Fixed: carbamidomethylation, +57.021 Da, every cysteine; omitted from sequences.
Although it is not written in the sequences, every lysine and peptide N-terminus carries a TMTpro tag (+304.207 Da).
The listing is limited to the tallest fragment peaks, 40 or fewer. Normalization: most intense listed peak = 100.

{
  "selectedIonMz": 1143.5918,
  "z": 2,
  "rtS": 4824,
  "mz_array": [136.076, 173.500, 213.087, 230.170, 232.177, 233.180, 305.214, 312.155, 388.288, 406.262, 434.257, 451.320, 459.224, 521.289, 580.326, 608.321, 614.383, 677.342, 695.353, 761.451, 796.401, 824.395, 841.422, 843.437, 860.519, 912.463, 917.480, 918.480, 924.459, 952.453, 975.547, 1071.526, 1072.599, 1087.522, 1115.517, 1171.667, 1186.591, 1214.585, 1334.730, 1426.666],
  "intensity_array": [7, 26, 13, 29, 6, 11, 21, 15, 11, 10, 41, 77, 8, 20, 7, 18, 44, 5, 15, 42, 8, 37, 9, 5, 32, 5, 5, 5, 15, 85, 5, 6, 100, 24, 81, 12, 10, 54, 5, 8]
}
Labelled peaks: y1 +K 451.320, y2 +Y 614.383, y3 +F 761.451, y4 +V 860.519, y5 +D 975.547, y6 +P 1072.599, y7 +V 1171.667, y8 +Y 1334.730, b1 +E 434.257, b2 +S 521.289, b3 +S 608.321, b4 +S 695.353, b5 +E 824.395, b6 +Q 952.453, b7 +Y 1115.517, b8 +V 1214.585, b10 +PD 1426.666, b4-H2O 677.342, a1 406.262, a3 580.326, a5 796.401, a6 924.459, a7 1087.522, a8 1186.591, int(PD) 213.087, int(VPD) 312.155, int(PDVF) 459.224, immonium Y 136.076, cleaved tag 305.214
Peptide matches:
* ESSSEQYVPDVFYK (99%)
PTMs: only the fixed ones
Chemical formula: C92[13C]14H158N18[15N]4O33
Theoretical neutral mass: 2285.1713 Da
Matched intensity: 87%
Bonds covered: 13 of 13
Species: Rattus norvegicus

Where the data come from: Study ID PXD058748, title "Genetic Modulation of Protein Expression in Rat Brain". The specimen is from Rattus norvegicus. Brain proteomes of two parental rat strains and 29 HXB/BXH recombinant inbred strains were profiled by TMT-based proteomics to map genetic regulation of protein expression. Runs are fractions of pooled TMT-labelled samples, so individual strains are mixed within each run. Conditions of this sample: material: whole brain. The enzyme used for digestion was trypsin. Spectra were recorded on Orbitrap Fusion using HCD fragmentation.